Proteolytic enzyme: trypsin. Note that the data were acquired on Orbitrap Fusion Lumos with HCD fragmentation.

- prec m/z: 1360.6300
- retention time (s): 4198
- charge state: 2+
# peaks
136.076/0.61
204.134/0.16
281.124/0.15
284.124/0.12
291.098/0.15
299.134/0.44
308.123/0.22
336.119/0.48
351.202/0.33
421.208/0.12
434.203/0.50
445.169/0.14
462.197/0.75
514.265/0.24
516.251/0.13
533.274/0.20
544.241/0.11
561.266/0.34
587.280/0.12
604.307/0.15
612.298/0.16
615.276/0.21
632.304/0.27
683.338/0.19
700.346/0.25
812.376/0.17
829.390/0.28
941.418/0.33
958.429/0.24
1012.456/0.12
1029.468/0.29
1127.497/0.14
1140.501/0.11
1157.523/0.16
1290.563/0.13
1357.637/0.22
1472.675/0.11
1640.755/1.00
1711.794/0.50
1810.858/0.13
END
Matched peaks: 204.134 y2 +GK, 351.202 y3 +F, 514.265 y4 +Y, 700.346 y5 +W, 829.390 y6 +E, 958.429 y7 +E, 1029.468 y8 +A, 1157.523 y9 +Q, 1357.637 y11 +SI, 1472.675 y12 +D, 1640.755 y14 +PA, 1711.794 y15 +A, 1810.858 y16 +V, 336.119 b3 +N[Deamidated]GY, 1140.501 y9-NH3, 615.276 b6-H2O, 308.123 a3, 281.124 internal PSN-H2O, 284.124 internal PAD, 299.134 internal PSN, 445.169 internal EEW, 462.197 internal PSNY, 561.266 internal PSNYV, 612.298 internal PADSIQ, 632.304 internal PSNYVA, 136.076 imm Y
Proposed sequence: N[Deamidated]GYIPSNYVAPADSIQAEEWYFGK (confidence 95%)
Modifications: deamidation on N1; Monoisotopic mass: 2719.2442 Da; Explained intensity: 76%; Backbone bonds with an ion: 14 of 23; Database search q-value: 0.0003; Precursor neutral mass: 2719.245 Da; Residues the ladder does not order: N1-Y3, I4-Y8, P11-A12, S14-I15, G23-K24